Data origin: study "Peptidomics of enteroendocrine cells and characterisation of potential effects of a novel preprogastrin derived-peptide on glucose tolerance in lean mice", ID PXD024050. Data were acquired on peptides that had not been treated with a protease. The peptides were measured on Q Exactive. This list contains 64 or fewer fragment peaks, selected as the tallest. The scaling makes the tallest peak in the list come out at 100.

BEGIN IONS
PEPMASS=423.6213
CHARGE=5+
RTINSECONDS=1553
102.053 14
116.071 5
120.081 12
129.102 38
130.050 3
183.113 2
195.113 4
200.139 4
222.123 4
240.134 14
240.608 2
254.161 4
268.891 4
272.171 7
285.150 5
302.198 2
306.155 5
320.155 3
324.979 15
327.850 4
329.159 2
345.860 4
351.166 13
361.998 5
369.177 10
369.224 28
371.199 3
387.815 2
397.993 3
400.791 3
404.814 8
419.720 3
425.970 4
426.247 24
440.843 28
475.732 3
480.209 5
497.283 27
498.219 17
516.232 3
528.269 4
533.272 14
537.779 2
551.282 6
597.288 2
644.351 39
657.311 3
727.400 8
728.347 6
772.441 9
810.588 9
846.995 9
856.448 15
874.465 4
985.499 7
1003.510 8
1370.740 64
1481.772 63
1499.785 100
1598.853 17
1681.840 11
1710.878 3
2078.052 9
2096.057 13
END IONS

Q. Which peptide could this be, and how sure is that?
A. EKEEVEFRSHAKFAGPRP (secure, 99%)

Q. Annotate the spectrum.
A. 1499.785 = y13+ | 1370.740 = y12+ | 1481.772 = y13-H2O+ | 644.351 = y6+ | 369.224 = y3+ | 497.283 = y5+ | 426.247 = y4+ | 498.219 = b4-H2O+ | 1598.853 = y14+ | 102.053 = a1+ | 240.134 = b2-H2O+ | 120.081 = immonium F | 369.177 = b3-H2O+ | 772.441 = y7+ | 272.171 = y2+ | 116.071 = y1+ | 200.139 = int AK | 254.161 = y2-H2O+ | 528.269 = int FRSH | 516.232 = b4+ | 1710.878 = y15-NH3+ | 597.288 = b5-H2O+

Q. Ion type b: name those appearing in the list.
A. b4.